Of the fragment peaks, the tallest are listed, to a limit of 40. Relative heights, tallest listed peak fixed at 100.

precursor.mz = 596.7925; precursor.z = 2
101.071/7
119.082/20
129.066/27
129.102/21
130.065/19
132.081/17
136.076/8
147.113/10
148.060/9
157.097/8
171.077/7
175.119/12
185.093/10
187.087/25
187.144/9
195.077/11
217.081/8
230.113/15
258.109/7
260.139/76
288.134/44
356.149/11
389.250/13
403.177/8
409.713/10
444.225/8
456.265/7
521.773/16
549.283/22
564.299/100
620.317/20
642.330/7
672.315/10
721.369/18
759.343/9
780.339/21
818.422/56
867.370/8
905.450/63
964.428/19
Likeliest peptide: TWSPTAC[+57.0215]GGKK
Estimated confidence: very high
Formula: C51H81N15O16S; Calculated mass: 1191.5706 Da; Error: -0.2 ppm; Bond coverage: 7 of 10; Observed mass: 1191.570 Da; Stretches of unproven order: T1-W2, G8-K10
Assigned peaks: {"129.102": "y1-H2O", "147.113": "y1", "157.097": "SP-CO internal", "185.093": "SP internal", "260.139": "a2", "288.134": "b2", "389.250": "y4", "403.177": "C[+57.0215]GGK internal", "409.713": "y8++", "444.225": "y9-H2O++", "549.283": "y5", "620.317": "y6", "721.369": "y7", "818.422": "y8", "905.450": "y9"}

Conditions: Experimental condition: run type: standard. Precursors were fragmented using HCD. The sample consists of synthetic peptides.